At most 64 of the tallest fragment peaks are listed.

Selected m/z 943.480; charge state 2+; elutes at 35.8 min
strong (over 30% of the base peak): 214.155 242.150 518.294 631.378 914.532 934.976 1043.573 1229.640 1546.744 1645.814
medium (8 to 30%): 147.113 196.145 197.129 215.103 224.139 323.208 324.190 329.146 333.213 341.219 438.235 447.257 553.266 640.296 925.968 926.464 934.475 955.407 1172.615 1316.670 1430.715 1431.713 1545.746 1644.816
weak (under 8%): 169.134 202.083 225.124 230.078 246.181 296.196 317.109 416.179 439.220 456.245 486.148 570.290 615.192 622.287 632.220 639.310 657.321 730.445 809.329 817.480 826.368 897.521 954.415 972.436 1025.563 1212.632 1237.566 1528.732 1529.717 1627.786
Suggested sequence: QIVDNSGEEPSVIANSVK, very strong
Monoisotopic mass: 1884.9429 Da
Matched intensity: 89%
Backbone bonds with an ion: 16 of 17
Peak identities: 147.113 is y1, 246.181 is y2, 333.213 is y3, 447.257 is y4, 518.294 is y5, 631.378 is y6, 730.445 is y7, 817.480 is y8, 914.532 is y9, 1043.573 is y10, 1172.615 is y11, 1229.640 is y12, 1316.670 is y13, 1430.715 is y14, 1545.746 is y15, 1644.816 is y16, 242.150 is b2, 341.219 is b3, 456.245 is b4, 570.290 is b5, 657.321 is b6, 972.436 is b9, 1025.563 is y10-H2O, 1627.786 is y16-NH3, 224.139 is b2-H2O, 225.124 is b2-NH3, 323.208 is b3-H2O, 324.190 is b3-NH3, 438.235 is b4-H2O, 439.220 is b4-NH3, 553.266 is b5-NH3, 639.310 is b6-H2O, 640.296 is b6-NH3, 954.415 is b9-H2O, 955.407 is b9-NH3, 1237.566 is b12-H2O, 214.155 is a2, 934.475 is precursor-H2O²⁺, 934.976 is precursor-NH3²⁺, 202.083 is internal NS, 215.103 is internal VD, 230.078 is internal DN, 317.109 is internal DNS, 329.146 is internal VDN, 416.179 is internal VDNS, 1431.713 is y14 M+1, 1546.744 is y15 M+1, 1645.814 is y16 M+1

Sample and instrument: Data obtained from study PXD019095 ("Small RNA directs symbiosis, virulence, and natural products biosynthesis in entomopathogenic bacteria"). The origin of the sample is Photorhabdus laumondii. The study examines how the Hfq-dependent small RNA ArcZ controls specialized metabolite production in entomopathogenic bacteria by base-pairing with the mRNA of the repressor HexA. Label-free proteomics of bacterial cell pellets was used alongside transcriptomics to describe the regulon. Proteins were digested with trypsin. Acquisition instrument: Q Exactive.